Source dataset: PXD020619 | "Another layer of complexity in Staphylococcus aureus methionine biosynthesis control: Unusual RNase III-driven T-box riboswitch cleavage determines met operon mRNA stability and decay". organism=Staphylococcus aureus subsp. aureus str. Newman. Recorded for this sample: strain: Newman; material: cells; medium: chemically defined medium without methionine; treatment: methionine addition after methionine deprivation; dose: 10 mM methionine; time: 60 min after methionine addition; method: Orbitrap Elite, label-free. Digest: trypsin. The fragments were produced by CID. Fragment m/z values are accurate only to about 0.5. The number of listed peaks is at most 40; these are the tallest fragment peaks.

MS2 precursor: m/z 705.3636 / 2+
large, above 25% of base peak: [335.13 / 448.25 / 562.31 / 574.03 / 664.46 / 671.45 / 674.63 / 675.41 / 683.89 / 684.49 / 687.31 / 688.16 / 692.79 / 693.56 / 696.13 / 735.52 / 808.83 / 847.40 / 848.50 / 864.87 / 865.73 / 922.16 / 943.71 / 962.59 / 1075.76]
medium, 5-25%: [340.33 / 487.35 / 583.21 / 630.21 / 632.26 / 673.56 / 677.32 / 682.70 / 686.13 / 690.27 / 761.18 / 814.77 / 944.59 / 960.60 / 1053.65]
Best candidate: (cam)-YNINIASMTLGR 35%
Precursor neutral mass: 1408.713 Da
What each peak is:
| m/z | ion |
|---|---|
| 335.13 | b2 |
| 448.25 | b3 |
| 562.31 | b4 |
| 664.46 | y6 |
| 675.41 | b5 |
| 696.13 | precursor-H2O^2+ |
| 735.52 | y7 |
| 848.50 | y8 |
| 962.59 | y9 |
| 1075.76 | y10 |